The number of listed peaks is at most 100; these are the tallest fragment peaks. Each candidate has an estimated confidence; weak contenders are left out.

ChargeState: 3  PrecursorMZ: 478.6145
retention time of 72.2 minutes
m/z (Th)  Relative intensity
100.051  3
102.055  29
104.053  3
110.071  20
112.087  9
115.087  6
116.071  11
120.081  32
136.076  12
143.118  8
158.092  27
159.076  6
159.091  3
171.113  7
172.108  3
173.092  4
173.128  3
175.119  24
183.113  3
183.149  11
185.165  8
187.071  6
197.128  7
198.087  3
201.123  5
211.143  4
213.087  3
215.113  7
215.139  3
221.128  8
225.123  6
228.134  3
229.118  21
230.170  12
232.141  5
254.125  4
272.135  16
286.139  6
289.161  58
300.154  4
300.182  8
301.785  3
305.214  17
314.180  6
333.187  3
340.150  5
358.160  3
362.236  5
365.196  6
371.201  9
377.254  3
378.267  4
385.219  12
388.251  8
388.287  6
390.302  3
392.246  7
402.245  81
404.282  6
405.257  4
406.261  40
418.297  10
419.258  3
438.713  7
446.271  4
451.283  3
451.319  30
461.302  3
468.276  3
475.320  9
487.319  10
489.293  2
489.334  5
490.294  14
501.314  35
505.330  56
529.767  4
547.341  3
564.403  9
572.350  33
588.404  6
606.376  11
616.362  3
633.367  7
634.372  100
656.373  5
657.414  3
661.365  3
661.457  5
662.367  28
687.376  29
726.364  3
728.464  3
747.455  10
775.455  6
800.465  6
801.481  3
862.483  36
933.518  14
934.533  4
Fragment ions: y1 = 175.12; y2 = 232.14; y3 = 289.16; y4 = 402.25; y5 = 501.31; y6 = 572.35; y7 = 687.38; y8 = 800.47; b1 = 406.26; b2 = 505.33; b3 = 634.37; b4 = 747.46; b5 = 862.48; b6 = 933.52; y1-NH3 = 158.09; y2-NH3 = 215.11; y3-NH3 = 272.14; y4-NH3 = 385.22; b2-H2O = 487.32; b3-H2O = 616.36; a1 = 378.27; a3 = 606.38; internal AV-CO = 143.12; internal DA-CO = 159.08; internal AV = 171.11; internal DA = 187.07; internal VE-CO = 201.12; internal LGG = 228.13; internal VE = 229.12; internal DAV = 286.14; internal LDA = 300.15; internal ELD-H2O = 340.15; internal ELD = 358.16; imm. E = 102.06; imm. R-NH3 = 112.09; intact tag = 305.21
What it could be:
* (+304.21)-TVELDAVLGGR (almost certain)
Molecular formula: C56[13C]7H109N15[15N]2O20; Mass error: +0.4 ppm; Explained intensity: 63%; Bond coverage: 10 of 10; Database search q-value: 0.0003; Measured neutral mass: 1432.822 Da

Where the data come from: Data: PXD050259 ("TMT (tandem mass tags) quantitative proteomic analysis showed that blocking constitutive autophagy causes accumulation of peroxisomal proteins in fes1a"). Origin (species): Arabidopsis thaliana. Experimental condition: material: seedlings; medium: MS solid medium. Proteolysis was carried out with trypsin. Spectra from Q Exactive HF, fragmentation method HCD.